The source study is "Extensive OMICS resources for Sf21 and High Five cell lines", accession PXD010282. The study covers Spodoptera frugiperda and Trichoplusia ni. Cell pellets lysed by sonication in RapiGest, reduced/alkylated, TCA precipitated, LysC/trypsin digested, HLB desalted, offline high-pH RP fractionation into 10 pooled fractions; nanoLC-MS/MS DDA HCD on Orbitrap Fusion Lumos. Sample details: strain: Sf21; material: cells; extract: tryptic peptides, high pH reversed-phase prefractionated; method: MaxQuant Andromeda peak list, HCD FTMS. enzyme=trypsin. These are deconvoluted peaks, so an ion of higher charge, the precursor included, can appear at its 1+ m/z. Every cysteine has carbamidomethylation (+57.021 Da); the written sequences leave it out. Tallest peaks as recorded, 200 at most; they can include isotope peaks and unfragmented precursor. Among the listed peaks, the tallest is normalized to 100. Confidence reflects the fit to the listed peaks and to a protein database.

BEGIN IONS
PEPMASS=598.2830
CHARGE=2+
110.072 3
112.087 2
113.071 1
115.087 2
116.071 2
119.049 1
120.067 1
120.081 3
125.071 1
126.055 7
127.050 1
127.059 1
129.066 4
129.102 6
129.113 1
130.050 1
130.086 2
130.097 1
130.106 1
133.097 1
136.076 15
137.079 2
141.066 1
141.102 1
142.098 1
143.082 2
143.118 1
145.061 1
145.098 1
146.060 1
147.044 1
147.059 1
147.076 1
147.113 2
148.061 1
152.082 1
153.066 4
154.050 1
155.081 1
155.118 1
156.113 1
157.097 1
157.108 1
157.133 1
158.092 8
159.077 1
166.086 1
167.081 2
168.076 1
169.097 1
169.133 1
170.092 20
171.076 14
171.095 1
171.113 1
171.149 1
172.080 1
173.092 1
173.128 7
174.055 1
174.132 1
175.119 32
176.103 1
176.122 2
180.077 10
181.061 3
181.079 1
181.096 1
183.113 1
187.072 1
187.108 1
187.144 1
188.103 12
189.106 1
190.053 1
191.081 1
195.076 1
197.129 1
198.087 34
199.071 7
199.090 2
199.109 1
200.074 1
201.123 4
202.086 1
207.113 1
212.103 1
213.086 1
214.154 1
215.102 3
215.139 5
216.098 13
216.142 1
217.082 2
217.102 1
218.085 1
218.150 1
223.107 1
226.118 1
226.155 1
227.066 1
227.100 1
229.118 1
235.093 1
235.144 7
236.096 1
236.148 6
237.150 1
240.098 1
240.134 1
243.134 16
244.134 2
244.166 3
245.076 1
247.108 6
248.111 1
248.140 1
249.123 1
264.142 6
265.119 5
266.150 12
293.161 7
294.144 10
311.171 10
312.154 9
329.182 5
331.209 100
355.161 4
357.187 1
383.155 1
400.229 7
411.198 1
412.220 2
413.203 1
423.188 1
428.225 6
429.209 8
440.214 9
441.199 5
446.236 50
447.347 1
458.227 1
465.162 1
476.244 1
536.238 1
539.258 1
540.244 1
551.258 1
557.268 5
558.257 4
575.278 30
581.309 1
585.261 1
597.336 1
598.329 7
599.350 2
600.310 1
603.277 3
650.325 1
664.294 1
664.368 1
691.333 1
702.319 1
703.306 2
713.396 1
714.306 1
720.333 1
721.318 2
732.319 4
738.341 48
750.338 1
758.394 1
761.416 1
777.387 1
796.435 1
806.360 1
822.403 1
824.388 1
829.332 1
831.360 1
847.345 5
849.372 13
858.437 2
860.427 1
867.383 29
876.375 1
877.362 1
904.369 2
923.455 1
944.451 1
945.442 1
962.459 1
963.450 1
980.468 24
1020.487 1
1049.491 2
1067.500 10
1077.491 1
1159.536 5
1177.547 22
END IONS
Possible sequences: {"QSLEYEN(+0.98)GVR": "near certain, 99%"}
Monoisotopic mass: 1194.5517 Da
Explained intensity: 68%
Backbone bonds with an ion: 8 of 9
Observed mass: 1194.551 Da
Residues whose order the peaks leave open: G8-V9
Fragment matches:
m/z 112.087: imm. R-NH3
m/z 129.102: int GV-CO
m/z 129.113: imm. R
m/z 136.076: imm. Y
m/z 137.079: imm. Y iso1
m/z 157.097: int GV
m/z 157.108: y1-H2O
m/z 158.092: y1-NH3
m/z 173.128: int SL-CO
m/z 174.132: int SL-CO iso1
m/z 175.119: y1
m/z 176.122: y1 iso1
m/z 183.113: int SL-H2O
m/z 188.103: a2
m/z 189.106: a2 iso1
m/z 198.087: b2-H2O
m/z 199.071: b2-NH3
m/z 199.090: b2-H2O iso1
m/z 200.074: b2-NH3 iso1
m/z 201.123: int SL
m/z 215.139: int LE-CO
m/z 216.098: b2
m/z 216.142: int LE-CO iso1
m/z 217.082: int EN(+0.98)-CO
m/z 217.102: b2 iso1
m/z 218.085: int EN(+0.98)-CO iso1
m/z 227.066: int EN(+0.98)-H2O
m/z 243.134: int LE
m/z 245.076: int EN(+0.98)
m/z 311.171: b3-H2O
m/z 312.154: b3-NH3
m/z 329.182: b3
m/z 331.209: y3
m/z 428.225: y4-H2O
m/z 429.209: y4-NH3
m/z 440.214: b4-H2O
m/z 441.199: b4-NH3
m/z 446.236: y4
m/z 458.227: b4
m/z 465.162: int YEN(+0.98)G
m/z 557.268: y5-H2O
m/z 558.257: y5-NH3
m/z 575.278: y5
m/z 603.277: b5-H2O
m/z 720.333: y6-H2O
m/z 721.318: y6-NH3
m/z 732.319: b6-H2O
m/z 738.341: y6
m/z 750.338: b6
m/z 847.345: b7-H2O
m/z 849.372: y7-H2O
m/z 867.383: y7
m/z 904.369: b8-H2O
m/z 962.459: y8-H2O
m/z 963.450: y8-NH3
m/z 980.468: y8
m/z 1049.491: y9-H2O
m/z 1067.500: y9